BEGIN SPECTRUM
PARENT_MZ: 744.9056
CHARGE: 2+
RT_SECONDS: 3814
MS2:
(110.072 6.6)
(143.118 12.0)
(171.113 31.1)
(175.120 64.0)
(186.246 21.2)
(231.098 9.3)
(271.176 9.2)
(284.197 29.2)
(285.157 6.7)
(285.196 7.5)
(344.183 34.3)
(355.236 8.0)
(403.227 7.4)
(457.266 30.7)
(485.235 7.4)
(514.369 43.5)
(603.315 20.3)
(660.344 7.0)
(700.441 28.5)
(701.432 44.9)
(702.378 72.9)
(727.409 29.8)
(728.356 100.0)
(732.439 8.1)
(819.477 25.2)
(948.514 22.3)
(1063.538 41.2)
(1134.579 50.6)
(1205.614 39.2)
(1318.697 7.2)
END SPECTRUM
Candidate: GILAADESTGTIGKR (99%)
PTMs: none | Share of listed intensity explained: 43% | Cleavages seen: 8 of 14 | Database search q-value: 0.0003 | Observed mass: 1487.797 Da | Residues the ladder does not order: G1-I2, T9-K14
Fragment ions:
m/z 143.118: a2
m/z 171.113: b2
m/z 175.120: y1
m/z 284.197: b3
m/z 355.236: b4
m/z 603.315: y12++
m/z 732.439: y7
m/z 819.477: y8
m/z 948.514: y9
m/z 1063.538: y10
m/z 1134.579: y11
m/z 1205.614: y12
m/z 1318.697: y13

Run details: The proteins were cleaved with trypsin. Acquisition was done on Q Exactive.